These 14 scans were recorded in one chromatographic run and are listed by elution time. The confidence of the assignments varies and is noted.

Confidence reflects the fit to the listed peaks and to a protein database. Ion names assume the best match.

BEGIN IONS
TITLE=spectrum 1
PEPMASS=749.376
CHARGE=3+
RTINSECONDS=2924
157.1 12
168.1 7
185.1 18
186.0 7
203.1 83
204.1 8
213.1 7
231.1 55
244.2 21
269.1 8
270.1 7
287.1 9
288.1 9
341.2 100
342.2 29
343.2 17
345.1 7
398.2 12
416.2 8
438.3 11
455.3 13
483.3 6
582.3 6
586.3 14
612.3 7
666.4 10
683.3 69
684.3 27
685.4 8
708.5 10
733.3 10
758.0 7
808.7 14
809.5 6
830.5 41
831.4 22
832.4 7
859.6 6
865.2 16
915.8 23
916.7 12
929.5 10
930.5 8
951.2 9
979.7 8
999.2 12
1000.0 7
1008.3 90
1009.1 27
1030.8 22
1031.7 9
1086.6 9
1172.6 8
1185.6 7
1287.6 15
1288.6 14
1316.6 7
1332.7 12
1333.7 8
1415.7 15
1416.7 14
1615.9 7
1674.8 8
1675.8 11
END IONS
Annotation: 244.2 (y2) | 341.2 (y3) | 455.3 (y4) | 586.3 (y5) | 683.3 (y6) | 929.5 (y8) | 1172.6 (y10) | 1287.6 (y11) | 758.0 (y13^2+) | 1615.9 (y14) | 808.7 (y14^2+) | 865.2 (y15^2+) | 915.8 (y16^2+) | 951.2 (y17^2+) | 979.7 (y18^2+) | 1008.3 (y19^2+) | 231.1 (b2) | 288.1 (b3) | 345.1 (b4) | 416.2 (b5) | 1316.6 (b13) | 438.3 (y4-NH3) | 999.2 (y19-H2O^2+) | 213.1 (b2-H2O) | 398.2 (b5-H2O) | 612.3 (b7-H2O) | 203.1 (a2) | 666.4 (y6-NH3 or y19-H2O^3+) | 708.5 (y12^2+ or b14^2+) | 830.5 (y7 or b9) | 1415.7 (y12 or b14) | 684.3 (y6 iso1) | 1288.6 (y11 iso1)
Proposed peptide: TEGGATLTVKDDQVFPMNPPK via the M+1 peak
Confidence: 0.90
Elemental formula: C98H157N25O33S

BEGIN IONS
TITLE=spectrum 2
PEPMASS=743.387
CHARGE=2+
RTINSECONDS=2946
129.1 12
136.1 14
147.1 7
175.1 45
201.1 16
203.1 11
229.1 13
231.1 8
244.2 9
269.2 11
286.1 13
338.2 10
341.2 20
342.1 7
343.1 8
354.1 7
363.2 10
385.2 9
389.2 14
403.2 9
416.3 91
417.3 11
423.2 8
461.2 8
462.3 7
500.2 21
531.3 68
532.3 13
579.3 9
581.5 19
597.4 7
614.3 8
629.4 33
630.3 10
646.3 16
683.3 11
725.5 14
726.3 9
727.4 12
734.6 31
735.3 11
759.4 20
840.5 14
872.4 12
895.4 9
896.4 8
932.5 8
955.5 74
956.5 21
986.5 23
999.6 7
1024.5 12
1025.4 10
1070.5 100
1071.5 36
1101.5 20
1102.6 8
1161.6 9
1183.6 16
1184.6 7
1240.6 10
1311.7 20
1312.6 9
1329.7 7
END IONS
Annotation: 175.1 (y1) | 416.3 (y3) | 531.3 (y4) | 646.3 (y5) | 759.4 (y6) | 872.4 (y7) | 986.5 (y8) | 1101.5 (y9) | 629.4 (y10^2+) | 229.1 (b2) | 385.2 (b3) | 500.2 (b4) | 614.3 (b5) | 727.4 (b6) | 840.5 (b7) | 955.5 (b8) | 1070.5 (b9) | 1183.6 (b10) | 1311.7 (b11) | 286.1 (y2-NH3) | 1240.6 (y10-NH3) | 597.4 (b5-NH3) | 201.1 (a2) | 734.6 (precursor-H2O^2+) | 417.3 (y3 iso1) | 532.3 (y4 iso1) | 956.5 (b8 iso1) | 1071.5 (b9 iso1) | 1102.6 (y9 iso1) | 1184.6 (b10 iso1) | 1312.6 (b11 iso1)
Proposed peptide: VERDNLLDDLQR
Confidence: 0.99
Elemental formula: C61H104N20O23
Specificity: one end was not made by the enzyme

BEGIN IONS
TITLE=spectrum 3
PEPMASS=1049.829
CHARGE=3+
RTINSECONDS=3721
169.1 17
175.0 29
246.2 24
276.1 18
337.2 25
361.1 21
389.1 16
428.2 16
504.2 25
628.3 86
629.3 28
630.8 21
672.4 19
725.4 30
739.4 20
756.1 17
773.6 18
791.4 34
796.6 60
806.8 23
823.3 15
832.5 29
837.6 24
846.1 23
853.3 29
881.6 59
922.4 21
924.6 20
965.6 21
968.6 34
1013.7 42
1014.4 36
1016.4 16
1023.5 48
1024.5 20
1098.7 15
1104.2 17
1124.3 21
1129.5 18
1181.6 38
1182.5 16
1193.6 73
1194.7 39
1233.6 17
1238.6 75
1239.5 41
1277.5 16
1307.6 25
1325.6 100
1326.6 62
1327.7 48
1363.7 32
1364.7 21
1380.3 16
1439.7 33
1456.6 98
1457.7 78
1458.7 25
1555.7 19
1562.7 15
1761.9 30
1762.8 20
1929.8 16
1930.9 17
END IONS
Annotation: 175.0 (y1) | 361.1 (y3) | 628.3 (y6) | 791.4 (y7) | 922.4 (y8) | 1023.5 (y9) | 1181.6 (y11) | 1238.6 (y12) | 1325.6 (y13) | 1456.6 (y14) | 1555.7 (y15) | 276.1 (b2) | 389.1 (b3) | 504.2 (b4) | 1016.4 (b8) | 1129.5 (b9) | 1363.7 (b11) | 739.4 (b12^2+) | 796.6 (b13^2+) | 846.1 (b14^2+) | 1307.6 (y13-H2O) | 1104.2 (b20-H2O^2+) | 629.3 (y6 iso1) | 1024.5 (y9 iso1) | 1182.5 (y11 iso1) | 1239.5 (y12 iso1) | 1326.6 (y13 iso1) | 1364.7 (b11 iso1) | 1457.7 (y14 iso1)
Proposed peptide: C[Carbamidomethyl]DIDIRKDLYANNVMSGGTTMYPGIADR via the M+1 peak
Confidence: 0.85
Elemental formula: C132H212N38O45S3

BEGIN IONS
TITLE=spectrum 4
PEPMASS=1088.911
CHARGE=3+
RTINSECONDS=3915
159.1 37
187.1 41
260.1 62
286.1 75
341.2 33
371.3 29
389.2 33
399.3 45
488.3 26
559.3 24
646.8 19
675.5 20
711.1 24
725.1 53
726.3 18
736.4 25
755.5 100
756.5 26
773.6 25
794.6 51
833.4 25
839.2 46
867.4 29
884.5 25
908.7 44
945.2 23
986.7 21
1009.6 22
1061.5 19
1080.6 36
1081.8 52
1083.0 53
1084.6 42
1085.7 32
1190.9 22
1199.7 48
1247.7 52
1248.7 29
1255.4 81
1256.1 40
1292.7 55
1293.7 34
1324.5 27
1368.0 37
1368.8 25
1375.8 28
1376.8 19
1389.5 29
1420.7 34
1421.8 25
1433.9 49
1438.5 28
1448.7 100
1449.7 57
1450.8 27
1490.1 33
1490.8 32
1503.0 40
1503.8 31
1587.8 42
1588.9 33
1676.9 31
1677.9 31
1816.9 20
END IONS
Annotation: -
Proposed peptide: no confident match

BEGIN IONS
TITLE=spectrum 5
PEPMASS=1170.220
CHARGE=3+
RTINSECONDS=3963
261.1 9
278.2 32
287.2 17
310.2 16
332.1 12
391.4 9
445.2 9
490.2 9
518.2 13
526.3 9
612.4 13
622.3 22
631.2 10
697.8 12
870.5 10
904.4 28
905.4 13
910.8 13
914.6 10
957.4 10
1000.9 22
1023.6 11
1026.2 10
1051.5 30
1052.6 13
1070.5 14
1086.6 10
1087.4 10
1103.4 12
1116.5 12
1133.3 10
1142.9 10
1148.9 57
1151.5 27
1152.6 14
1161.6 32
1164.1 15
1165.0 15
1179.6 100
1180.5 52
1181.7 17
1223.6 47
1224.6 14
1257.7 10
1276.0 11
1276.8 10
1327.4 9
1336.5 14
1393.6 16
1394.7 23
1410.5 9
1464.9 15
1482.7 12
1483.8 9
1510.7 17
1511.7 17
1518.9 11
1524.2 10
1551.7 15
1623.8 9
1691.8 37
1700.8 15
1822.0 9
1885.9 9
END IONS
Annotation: 278.2 (y2) | 391.4 (y3) | 957.4 (y8) | 1223.6 (y10) | 612.4 (y10^2+) | 1336.5 (y11) | 1393.6 (y12) | 1551.7 (y14) | 1116.5 (y20^2+) | 1165.0 (y21^2+) | 904.4 (b7) | 1051.5 (b8) | 526.3 (b8^2+) | 1179.6 (b9) | 1510.7 (b12) | 1623.8 (b13) | 1276.0 (b22^2+) | 261.1 (y2-NH3) | 287.2 (b2-NH3) | 1161.6 (b9-H2O) | 1151.5 (a9) | 914.6 (y16^2+ or b15^2+) | 1086.6 (b19^2+ or y9) | 1164.1 (precursor-H2O^3+) | 905.4 (b7 iso1) | 1052.6 (b8 iso1) | 1180.5 (b9 iso1) | 1224.6 (y10 iso1) | 1511.7 (b12 iso1)
Proposed peptide: FRC[Carbamidomethyl]PETLFQPSFIGM[Oxidation]ESAGIHETTYNSIMK via the M+1 peak
Confidence: 0.90
Elemental formula: C155H235N39O48S3

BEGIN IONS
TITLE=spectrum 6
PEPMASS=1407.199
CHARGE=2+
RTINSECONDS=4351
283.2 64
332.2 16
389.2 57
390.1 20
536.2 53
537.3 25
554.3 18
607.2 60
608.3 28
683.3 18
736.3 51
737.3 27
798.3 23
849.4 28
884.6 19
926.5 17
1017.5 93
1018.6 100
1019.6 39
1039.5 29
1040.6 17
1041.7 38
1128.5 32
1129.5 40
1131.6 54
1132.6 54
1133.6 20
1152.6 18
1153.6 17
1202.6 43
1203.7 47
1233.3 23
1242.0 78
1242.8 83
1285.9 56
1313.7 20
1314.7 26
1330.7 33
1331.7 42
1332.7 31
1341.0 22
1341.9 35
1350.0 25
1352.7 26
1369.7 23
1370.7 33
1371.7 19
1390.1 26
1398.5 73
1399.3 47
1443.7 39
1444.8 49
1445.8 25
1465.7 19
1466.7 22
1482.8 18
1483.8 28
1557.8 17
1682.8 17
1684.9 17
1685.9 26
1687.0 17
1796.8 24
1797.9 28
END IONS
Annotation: 332.2 (y3) | 389.2 (y4) | 536.2 (y5) | 607.2 (y6) | 736.3 (y7) | 849.4 (y8) | 1017.5 (y10) | 1131.6 (y11) | 1202.6 (y12) | 1331.7 (y13) | 1444.8 (y14) | 1557.8 (y15) | 1685.9 (y16) | 1285.9 (y25^2+) | 1350.0 (y26^2+) | 884.6 (b9) | 1128.5 (b11) | 1369.7 (b13) | 1482.8 (b14) | 1682.8 (b16) | 1796.8 (b17) | 1039.5 (b20^2+) | 1313.7 (y13-H2O) | 1314.7 (y13-NH3) | 1352.7 (b13-NH3) | 1465.7 (b14-NH3) | 1233.3 (y24-H2O^2+ or b24-NH3^2+) | 1242.0 (y24^2+ or b24^2+) | 1398.5 (precursor-H2O^2+) | 390.1 (y4 iso1) | 537.3 (y5 iso1) | 608.3 (y6 iso1) | 737.3 (y7 iso1) | 1332.7 (y13 iso1) | 1445.8 (y14 iso1) | 1687.0 (y16 iso1) | 1797.9 (b17 iso1)
Proposed peptide: DQSPGKGTLEDQIIQ[Deamidated]ANPALEAFGNAK
Confidence: 0.55
Close rivals: DQSPGKGTLEDQIIQAN[Deamidated]PALEAFGNAK - 0.25; DQSPGKGTLEDQ[Deamidated]IIQANPALEAFGNAK - 0.10

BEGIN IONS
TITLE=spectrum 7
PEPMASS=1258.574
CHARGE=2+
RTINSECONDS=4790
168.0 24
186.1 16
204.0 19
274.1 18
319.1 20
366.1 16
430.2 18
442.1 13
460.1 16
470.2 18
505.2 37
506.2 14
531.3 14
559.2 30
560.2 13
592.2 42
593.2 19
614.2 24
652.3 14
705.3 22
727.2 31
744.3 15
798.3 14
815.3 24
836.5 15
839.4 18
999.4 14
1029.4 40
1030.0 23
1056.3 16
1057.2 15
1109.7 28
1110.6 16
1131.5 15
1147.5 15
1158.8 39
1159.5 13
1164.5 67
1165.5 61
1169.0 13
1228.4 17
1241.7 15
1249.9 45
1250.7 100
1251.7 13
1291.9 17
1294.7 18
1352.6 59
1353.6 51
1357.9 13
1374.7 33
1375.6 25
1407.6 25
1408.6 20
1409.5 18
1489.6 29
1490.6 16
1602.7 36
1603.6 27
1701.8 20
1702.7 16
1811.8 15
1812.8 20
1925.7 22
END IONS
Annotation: 319.1 (y3) | 505.2 (y5) | 592.2 (y6) | 705.3 (y7) | 836.5 (y8) | 1109.7 (y10) | 1374.7 (y13) | 1489.6 (y14) | 1602.7 (y15) | 1701.8 (y16) | 1029.4 (y20^2+) | 1158.8 (y23^2+) | 460.1 (b5) | 559.2 (b6) | 744.3 (b8) | 815.3 (b9) | 1407.6 (b15) | 1811.8 (b18) | 430.2 (y4-H2O) | 442.1 (b5-H2O) | 727.2 (b8-NH3) | 798.3 (b9-NH3) | 531.3 (a6) | 999.4 (a11) | 1249.9 (precursor-H2O^2+) | 506.2 (y5 iso1) | 560.2 (b6 iso1) | 593.2 (y6 iso1) | 1110.6 (y10 iso1) | 1375.6 (y13 iso1) | 1408.6 (b15 iso1) | 1490.6 (y14 iso1) | 1603.6 (y15 iso1) | 1702.7 (y16 iso1) | 1812.8 (b18 iso1)
Proposed peptide: AEGSDVANAVLDGADC[Carbamidomethyl]IMLSGETAK plus a sodium ion in place of a proton (+21.982 Da), site not determined
Confidence: 0.90

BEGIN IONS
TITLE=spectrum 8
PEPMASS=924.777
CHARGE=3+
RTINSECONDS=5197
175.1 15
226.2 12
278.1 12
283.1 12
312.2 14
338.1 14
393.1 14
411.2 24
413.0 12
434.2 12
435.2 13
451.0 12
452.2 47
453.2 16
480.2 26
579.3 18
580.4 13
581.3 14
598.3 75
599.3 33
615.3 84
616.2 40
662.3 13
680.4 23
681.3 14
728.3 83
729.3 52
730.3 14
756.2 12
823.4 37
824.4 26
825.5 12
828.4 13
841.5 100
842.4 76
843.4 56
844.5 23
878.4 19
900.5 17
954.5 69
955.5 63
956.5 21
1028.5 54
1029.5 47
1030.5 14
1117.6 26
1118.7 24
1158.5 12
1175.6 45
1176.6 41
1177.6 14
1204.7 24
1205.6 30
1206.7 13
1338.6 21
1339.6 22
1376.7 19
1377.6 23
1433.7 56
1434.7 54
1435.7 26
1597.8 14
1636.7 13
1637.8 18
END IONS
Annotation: 175.1 (y1) | 338.1 (y2) | 452.2 (y3) | 615.3 (y4) | 728.3 (y5) | 841.5 (y6) | 954.5 (y7) | 1117.6 (y8) | 1204.7 (y9) | 1376.7 (y11) | 1433.7 (y12) | 411.2 (b4) | 579.3 (b6) | 680.4 (b7) | 900.5 (b9) | 1339.6 (b12) | 828.4 (b16^2+) | 434.2 (y3-H2O) | 435.2 (y3-NH3) | 598.3 (y4-NH3) | 823.4 (y6-H2O) | 278.1 (b3-H2O) | 393.1 (b4-H2O) | 1158.5 (b11-H2O) | 453.2 (y3 iso1) | 599.3 (y4-NH3 iso1) | 616.2 (y4 iso1) | 1118.7 (y8 iso1) | 1434.7 (y12 iso1)
Proposed peptide: VPVDPATYGQ[Deamidated]FYGGDSYIILYNYR
Confidence: 0.60
Close rivals: VPVDPATYGQFYGGDSYIILYN[Deamidated]YR - 0.10; VPVDPATYGQFYGGDSYIILYNYR via the M+1 peak - 0.05

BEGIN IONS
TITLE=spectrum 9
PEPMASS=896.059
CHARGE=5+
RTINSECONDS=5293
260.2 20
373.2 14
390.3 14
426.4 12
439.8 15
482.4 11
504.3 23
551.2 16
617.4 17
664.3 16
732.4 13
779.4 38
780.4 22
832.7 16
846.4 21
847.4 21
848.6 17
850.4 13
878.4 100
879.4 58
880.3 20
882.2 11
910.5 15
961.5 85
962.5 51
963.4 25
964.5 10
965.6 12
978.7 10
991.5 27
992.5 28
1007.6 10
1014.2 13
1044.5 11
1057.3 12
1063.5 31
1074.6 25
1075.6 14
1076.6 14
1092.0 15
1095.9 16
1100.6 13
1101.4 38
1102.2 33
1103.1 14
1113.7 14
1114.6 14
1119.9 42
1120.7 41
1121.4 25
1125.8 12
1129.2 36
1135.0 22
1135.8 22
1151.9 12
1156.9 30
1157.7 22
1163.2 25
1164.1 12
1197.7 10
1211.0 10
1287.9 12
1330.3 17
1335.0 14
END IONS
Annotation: 260.2 (y2) | 373.2 (y3) | 504.3 (y4) | 617.4 (y5) | 732.4 (y6) | 846.4 (y7) | 961.5 (y8) | 1074.6 (y9) | 910.5 (y16^2+) | 1335.0 (y24^2+) | 1119.9 (y30^3+) | 551.2 (b5) | 664.3 (b6) | 779.4 (b7) | 390.3 (b7^2+) | 878.4 (b8) | 439.8 (b8^2+) | 991.5 (b9) | 848.6 (b15^2+) | 1044.5 (b28^3+) | 1063.5 (b29^3+) | 1101.4 (b30^3+) | 1197.7 (y21-H2O^2+) | 850.4 (a8) | 780.4 (b7 iso1) | 879.4 (b8 iso1) | 962.5 (y8 iso1) | 1075.6 (y9 iso1)
Proposed peptide: LGEHNIDVLEGNEQFINAAKIITHPNFN[Deamidated]GNTLDNDIMLIK
Confidence: 0.30
Close rivals: LGEHNIDVLEGNEQFIN[Deamidated]AAKIITHPNFNGNTLDNDIMLIK - 0.15; LGEHNIDVLEGNEQFINAAKIITHPNFNGNTLDNDIMLIK via the M+1 peak - 0.10; LGEHNIDVLEGNEQFINAAKIITHPNFNGNTLDN[Deamidated]DIMLIK - 0.10

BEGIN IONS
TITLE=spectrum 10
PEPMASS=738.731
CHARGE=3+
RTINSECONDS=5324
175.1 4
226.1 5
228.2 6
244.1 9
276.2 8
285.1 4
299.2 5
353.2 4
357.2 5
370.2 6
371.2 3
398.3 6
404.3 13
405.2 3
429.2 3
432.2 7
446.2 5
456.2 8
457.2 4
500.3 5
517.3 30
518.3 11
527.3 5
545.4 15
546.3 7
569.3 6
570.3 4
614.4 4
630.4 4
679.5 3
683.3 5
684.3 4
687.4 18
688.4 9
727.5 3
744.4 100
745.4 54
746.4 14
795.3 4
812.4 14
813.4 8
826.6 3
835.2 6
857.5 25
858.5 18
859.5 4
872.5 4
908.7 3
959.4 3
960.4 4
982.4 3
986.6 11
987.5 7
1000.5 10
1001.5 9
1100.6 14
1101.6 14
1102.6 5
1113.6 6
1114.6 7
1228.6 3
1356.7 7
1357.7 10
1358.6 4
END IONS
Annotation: 175.1 (y1) | 276.2 (y2) | 404.3 (y3) | 517.3 (y4) | 630.4 (y5) | 687.4 (y6) | 744.4 (y7) | 857.5 (y8) | 986.6 (y9) | 398.3 (b5) | 545.4 (b6) | 872.5 (b9) | 1000.5 (b10) | 1113.6 (b11) | 1228.6 (b12) | 1357.7 (b13) | 679.5 (b13^2+) | 500.3 (y4-NH3) | 527.3 (b6-H2O) | 299.2 (a4) | 370.2 (a5) | 405.2 (y3 iso1) | 518.3 (y4 iso1) | 546.3 (b6 iso1) | 688.4 (y6 iso1) | 745.4 (y7 iso1) | 987.5 (y9 iso1) | 1358.6 (b13 iso1)
Proposed peptide: VGIGAFPTEQIN[Deamidated]EIGGLLQTR
Confidence: 0.50
Close rivals: VGIGAFPTEQ[Deamidated]INEIGGLLQTR - 0.45

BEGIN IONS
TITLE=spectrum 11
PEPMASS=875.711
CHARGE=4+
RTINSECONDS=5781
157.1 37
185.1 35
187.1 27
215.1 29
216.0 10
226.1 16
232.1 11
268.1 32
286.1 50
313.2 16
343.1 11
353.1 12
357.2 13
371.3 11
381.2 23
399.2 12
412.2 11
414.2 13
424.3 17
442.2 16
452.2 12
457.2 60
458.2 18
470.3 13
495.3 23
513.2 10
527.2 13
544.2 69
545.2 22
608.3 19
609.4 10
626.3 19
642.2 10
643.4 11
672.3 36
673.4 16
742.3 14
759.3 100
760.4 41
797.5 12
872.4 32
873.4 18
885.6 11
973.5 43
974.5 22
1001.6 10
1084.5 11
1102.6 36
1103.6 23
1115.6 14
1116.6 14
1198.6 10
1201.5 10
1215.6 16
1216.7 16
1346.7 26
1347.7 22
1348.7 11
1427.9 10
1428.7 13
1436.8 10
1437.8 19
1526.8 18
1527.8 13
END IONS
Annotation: 232.1 (y2) | 457.2 (y4) | 544.2 (y5) | 672.3 (y6) | 759.3 (y7) | 872.4 (y8) | 973.5 (y9) | 1102.6 (y10) | 1215.6 (y11) | 1346.7 (y12) | 1437.8 (y26^2+) | 185.1 (b2) | 286.1 (b3) | 399.2 (b4) | 470.3 (b5) | 626.3 (b7) | 215.1 (y2-NH3) | 343.1 (y3-NH3) | 742.3 (y7-NH3) | 1084.5 (y10-H2O) | 1198.6 (y11-NH3) | 268.1 (b3-H2O) | 381.2 (b4-H2O) | 452.2 (b5-H2O) | 371.3 (a4) | 157.1 (a2 or y1-H2O) | 527.2 (b6 or y5-NH3) | 608.3 (b7-H2O or y11^2+) | 1428.7 (y13-NH3 or y26-H2O^2+) | 458.2 (y4 iso1) | 545.2 (y5 iso1) | 673.4 (y6 iso1) | 760.4 (y7 iso1) | 873.4 (y8 iso1) | 974.5 (y9 iso1) | 1103.6 (y10 iso1) | 1347.7 (y12 iso1)
Proposed peptide: AITIAGVPQSVTECVKQICLVMLETLSQSPQGR
Confidence: 0.99
Elemental formula: C150H259N41O48S3

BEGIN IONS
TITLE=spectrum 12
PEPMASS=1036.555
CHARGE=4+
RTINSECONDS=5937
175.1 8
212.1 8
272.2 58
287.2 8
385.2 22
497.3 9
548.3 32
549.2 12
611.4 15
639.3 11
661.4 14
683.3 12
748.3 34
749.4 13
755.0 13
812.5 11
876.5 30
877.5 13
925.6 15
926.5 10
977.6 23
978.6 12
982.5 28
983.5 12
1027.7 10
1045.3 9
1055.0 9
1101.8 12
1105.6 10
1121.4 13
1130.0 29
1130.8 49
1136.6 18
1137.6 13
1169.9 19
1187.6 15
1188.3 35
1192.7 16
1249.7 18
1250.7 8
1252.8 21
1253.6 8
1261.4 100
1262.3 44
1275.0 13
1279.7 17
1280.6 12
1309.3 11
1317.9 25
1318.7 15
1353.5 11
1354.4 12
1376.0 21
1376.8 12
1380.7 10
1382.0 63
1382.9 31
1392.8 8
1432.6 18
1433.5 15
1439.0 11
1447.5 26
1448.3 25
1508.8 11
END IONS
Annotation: 175.1 (y1) | 272.2 (y2) | 385.2 (y3) | 548.3 (y4) | 661.4 (y5) | 748.3 (y6) | 876.5 (y7) | 977.6 (y8) | 1105.6 (y9) | 1192.7 (y10) | 1279.7 (y11) | 1392.8 (y12) | 1045.3 (y18^2+) | 1101.8 (y19^2+) | 1130.0 (y20^2+) | 1187.6 (y21^2+) | 1261.4 (y22^2+) | 1353.5 (y24^2+) | 1382.0 (y25^2+) | 1447.5 (y26^2+) | 287.2 (b3) | 497.3 (b5) | 683.3 (b7) | 812.5 (b8) | 925.6 (b9) | 982.5 (b10) | 1136.6 (b12) | 1249.7 (b13) | 1380.7 (b14) | 1508.8 (b16) | 1027.7 (b21^2+) | 1169.9 (b23^2+) | 1275.0 (b25^2+) | 1318.7 (b26^2+) | 1376.0 (b27^2+) | 1432.6 (b28^2+) | 549.2 (y4 iso1) | 749.4 (y6 iso1) | 877.5 (y7 iso1) | 926.5 (b9 iso1) | 978.6 (y8 iso1) | 983.5 (b10 iso1) | 1137.6 (b12 iso1) | 1250.7 (b13 iso1) | 1280.6 (y11 iso1)
Proposed peptide: TGKPLSVELGPGIMGAIFDGIQRPLSDISSQTQSIYIPR via the M+1 peak
Confidence: 0.80
Close rivals: TGKPLSVELGPGIMGAIFDGIQ[Deamidated]RPLSDISSQTQSIYIPR - 0.10

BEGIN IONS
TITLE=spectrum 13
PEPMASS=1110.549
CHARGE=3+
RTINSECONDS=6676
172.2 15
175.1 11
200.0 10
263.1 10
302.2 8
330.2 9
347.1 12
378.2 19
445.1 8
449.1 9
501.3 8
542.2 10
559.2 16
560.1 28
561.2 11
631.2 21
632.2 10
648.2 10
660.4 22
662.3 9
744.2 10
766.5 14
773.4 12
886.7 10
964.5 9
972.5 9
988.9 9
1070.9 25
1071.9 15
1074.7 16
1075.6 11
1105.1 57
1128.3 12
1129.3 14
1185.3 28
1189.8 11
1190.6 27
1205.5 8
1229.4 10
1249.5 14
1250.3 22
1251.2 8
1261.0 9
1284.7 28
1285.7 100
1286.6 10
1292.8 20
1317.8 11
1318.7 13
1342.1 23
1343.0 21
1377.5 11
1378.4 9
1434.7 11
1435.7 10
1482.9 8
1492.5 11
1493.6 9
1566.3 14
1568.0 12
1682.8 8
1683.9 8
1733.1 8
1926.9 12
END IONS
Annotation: 175.1 (y1) | 660.4 (y5) | 773.4 (y6) | 886.7 (y7) | 1074.7 (y9) | 1189.8 (y10) | 1317.8 (y11) | 1568.0 (y13) | 1682.8 (y14) | 1926.9 (y16) | 1185.3 (y20^2+) | 1249.5 (y21^2+) | 1342.1 (y23^2+) | 1377.5 (y24^2+) | 1434.7 (y25^2+) | 1492.5 (y26^2+) | 200.0 (b2) | 347.1 (b3) | 648.2 (b6) | 330.2 (b3-NH3) | 445.1 (b4-NH3) | 559.2 (b5-H2O) | 631.2 (b6-NH3) | 172.2 (a2) | 1070.9 (b19^2+ or y18^2+) | 1128.3 (b20^2+ or y19^2+) | 632.2 (b6-NH3 iso1) | 1075.6 (y9 iso1) | 1683.9 (y14 iso1)
Proposed peptide: QAFDDAIAELDTLN[Deamidated]EDSYKDSTLIMQLLR
Confidence: 0.40
Close rivals: QAFDDAIAELDTLNEDSYKDSTLIMQLLR via the M+1 peak - 0.35

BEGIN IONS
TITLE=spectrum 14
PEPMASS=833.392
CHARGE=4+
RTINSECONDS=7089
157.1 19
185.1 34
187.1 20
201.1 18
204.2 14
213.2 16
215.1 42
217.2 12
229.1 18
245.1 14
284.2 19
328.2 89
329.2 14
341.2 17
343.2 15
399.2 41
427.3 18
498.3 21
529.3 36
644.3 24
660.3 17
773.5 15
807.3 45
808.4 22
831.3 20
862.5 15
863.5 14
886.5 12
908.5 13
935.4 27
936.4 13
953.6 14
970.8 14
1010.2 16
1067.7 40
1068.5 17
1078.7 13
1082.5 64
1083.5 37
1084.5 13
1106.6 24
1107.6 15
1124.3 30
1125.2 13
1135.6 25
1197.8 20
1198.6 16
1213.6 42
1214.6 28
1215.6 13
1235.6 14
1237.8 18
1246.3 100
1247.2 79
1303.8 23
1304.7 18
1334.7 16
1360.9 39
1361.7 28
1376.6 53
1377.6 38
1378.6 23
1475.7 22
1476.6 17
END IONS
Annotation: 204.2 (y2) | 341.2 (y3) | 529.3 (y5) | 644.3 (y6) | 807.3 (y7) | 935.4 (y8) | 1082.5 (y9) | 1213.6 (y10) | 1376.6 (y11) | 1475.7 (y12) | 1067.7 (y17^2+) | 1124.3 (y18^2+) | 1246.3 (y20^2+) | 831.3 (y20^3+) | 1303.8 (y21^2+) | 1360.9 (y22^2+) | 215.1 (b2) | 328.2 (b3) | 427.3 (b4) | 498.3 (b5) | 1334.7 (b12) | 399.2 (a4) | 187.1 (a2 or y2-NH3) | 1197.8 (y19^2+ or b11) | 808.4 (y7 iso1) | 936.4 (y8 iso1) | 1083.5 (y9 iso1) | 1214.6 (y10 iso1) | 1377.6 (y11 iso1) | 1476.6 (y12 iso1)
Proposed peptide: VDIVAINDPFIDLNYMVYMFQYDSTHGK with a sodium ion in place of a proton (+21.982 Da); the site is not settled
Confidence: 0.90

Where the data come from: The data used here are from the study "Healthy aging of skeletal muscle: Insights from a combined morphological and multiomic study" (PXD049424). The sample was sourced from Homo sapiens. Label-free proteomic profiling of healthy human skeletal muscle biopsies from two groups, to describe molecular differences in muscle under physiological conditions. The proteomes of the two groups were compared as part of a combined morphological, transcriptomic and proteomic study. Digestion protease: trypsin. How were the spectra acquired? On Orbitrap Fusion Lumos, using HCD. Low-resolution MS/MS; allow 0.5 m/z on fragment masses.